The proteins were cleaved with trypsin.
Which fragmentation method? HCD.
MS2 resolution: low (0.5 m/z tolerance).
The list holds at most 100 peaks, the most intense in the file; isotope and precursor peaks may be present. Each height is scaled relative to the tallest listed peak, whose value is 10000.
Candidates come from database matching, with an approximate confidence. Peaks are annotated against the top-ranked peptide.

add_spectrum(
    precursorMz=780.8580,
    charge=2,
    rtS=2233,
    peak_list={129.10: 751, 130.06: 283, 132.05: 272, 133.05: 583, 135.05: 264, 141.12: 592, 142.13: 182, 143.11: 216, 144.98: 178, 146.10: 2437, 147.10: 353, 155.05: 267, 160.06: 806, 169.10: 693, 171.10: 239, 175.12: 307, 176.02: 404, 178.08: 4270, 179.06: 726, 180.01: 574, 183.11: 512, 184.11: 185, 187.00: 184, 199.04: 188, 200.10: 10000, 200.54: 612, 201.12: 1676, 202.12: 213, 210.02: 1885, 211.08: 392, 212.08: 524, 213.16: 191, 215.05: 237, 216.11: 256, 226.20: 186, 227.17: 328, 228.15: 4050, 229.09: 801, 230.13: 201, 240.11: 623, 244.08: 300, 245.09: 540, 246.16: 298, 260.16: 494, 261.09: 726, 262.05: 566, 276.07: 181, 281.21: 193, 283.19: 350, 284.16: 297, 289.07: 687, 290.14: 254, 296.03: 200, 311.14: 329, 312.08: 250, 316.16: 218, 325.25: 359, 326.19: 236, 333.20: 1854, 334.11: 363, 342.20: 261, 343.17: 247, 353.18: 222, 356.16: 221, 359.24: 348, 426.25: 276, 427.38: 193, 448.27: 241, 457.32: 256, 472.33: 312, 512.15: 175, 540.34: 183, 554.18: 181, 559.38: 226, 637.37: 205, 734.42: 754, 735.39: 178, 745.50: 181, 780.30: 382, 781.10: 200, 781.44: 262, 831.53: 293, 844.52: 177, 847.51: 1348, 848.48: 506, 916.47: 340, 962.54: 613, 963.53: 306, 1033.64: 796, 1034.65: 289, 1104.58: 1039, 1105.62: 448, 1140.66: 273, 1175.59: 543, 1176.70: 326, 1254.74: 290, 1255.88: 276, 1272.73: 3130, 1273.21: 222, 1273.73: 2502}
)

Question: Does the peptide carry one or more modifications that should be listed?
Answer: Yes, it has carbamidomethylation on C3.

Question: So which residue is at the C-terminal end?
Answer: Arginine (R)

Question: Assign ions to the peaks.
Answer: y1 at 175.12, y3 at 333.20, y4 at 448.27, y7 at 734.42, y8 at 847.51, y9 at 962.54, y10 at 1033.64, y11 at 1104.58, y12 at 1175.59, y13 at 1272.73, b2 at 129.10, b3 at 289.07, b5 at 457.32, y13-H2O at 1254.74, a3 at 261.09, y7 iso1 at 735.39, y8 iso1 at 848.48, y9 iso1 at 963.53, y10 iso1 at 1034.65, y11 iso1 at 1105.62, y12 iso1 at 1176.70, y13-H2O iso1 at 1255.88

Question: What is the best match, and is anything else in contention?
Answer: GAC[Carbamidomethyl]PAAADLTNADGTR 99%

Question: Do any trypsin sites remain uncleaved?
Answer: None present.